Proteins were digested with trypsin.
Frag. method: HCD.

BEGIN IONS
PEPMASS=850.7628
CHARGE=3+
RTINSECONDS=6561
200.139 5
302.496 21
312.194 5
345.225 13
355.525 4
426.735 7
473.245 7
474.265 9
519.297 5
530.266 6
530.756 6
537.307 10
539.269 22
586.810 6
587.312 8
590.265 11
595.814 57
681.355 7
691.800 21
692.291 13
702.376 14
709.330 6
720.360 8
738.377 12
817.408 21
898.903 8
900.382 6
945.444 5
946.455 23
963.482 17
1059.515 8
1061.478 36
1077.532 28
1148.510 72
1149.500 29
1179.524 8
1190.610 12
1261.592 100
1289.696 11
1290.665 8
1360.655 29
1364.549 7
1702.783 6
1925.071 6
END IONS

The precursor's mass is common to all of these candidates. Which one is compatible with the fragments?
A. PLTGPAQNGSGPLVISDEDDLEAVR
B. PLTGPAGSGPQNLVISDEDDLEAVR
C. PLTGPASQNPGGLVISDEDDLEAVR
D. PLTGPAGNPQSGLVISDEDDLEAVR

B, that is, PLTGPAGSGPQNLVISDEDDLEAVR.

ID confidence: 99%
Peak annotations:
ion	m/z
b3	312.194
y3	345.225
y4	474.265
b6-18	519.297
b6	537.307
b8	681.355
y6	702.376
b9-18	720.360
b9	738.377
y7	817.408
y8	946.455
b11	963.482
b12-18	1059.515
y9	1061.478
b12	1077.532
y10	1148.510
b13	1190.610
y11	1261.592
b14	1289.696
y12	1360.655